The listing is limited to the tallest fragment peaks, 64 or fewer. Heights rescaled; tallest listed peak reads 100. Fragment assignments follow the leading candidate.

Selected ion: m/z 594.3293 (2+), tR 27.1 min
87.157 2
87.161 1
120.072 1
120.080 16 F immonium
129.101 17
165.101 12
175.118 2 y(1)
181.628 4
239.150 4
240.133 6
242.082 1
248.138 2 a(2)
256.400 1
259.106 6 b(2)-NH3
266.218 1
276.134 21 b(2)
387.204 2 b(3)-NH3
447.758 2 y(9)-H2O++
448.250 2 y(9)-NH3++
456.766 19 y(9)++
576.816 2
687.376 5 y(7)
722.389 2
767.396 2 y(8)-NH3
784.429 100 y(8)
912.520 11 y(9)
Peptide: FQKPGGSPITR, 90%
Chemical formula: C53H86N16O15 | Intensity explained: 78% | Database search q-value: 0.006 | Stretches of unproven order: F1-Q2, G5-T10

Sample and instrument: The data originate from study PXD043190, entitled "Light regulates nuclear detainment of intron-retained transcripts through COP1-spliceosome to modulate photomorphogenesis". The sample originates from Arabidopsis thaliana. Conditions of this sample: genotype: DCS2 overexpression (YFP tag); treatment: immunoprecipitation bait DCS2 (YFP tag). The proteins had been digested by trypsin. Precursors were fragmented using HCD; instrument: Orbitrap Fusion.